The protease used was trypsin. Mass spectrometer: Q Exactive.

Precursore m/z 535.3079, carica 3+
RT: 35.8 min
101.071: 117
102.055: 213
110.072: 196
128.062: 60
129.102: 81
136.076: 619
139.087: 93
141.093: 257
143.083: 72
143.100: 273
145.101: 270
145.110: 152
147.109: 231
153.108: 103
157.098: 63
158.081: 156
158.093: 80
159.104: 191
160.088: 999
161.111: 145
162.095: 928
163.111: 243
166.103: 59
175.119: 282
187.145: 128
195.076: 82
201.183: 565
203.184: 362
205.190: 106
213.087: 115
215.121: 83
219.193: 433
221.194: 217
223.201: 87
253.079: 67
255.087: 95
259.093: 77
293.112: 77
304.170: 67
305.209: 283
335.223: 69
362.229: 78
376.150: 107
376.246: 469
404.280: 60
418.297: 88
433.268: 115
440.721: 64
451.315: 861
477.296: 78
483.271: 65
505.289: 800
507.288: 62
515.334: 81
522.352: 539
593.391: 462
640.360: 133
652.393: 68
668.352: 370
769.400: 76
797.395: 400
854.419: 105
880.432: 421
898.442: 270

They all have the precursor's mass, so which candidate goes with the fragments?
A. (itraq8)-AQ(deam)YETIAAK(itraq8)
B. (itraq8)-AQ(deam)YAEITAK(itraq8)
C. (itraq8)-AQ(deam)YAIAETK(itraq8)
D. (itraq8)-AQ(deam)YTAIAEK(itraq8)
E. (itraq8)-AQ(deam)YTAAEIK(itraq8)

Candidate A, (itraq8)-AQ(deam)YETIAAK(itraq8).

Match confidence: confident
Peak labels: imm(E) 102.055, imm(Y) 136.076, whole tag 305.209, b1 376.246, y1 451.315, a2 477.296, b2 505.289, y2 522.352, y3 593.391, a3 640.360, b3 668.352, a4 769.400, b4 797.395, b5-H2O 880.432, b5 898.442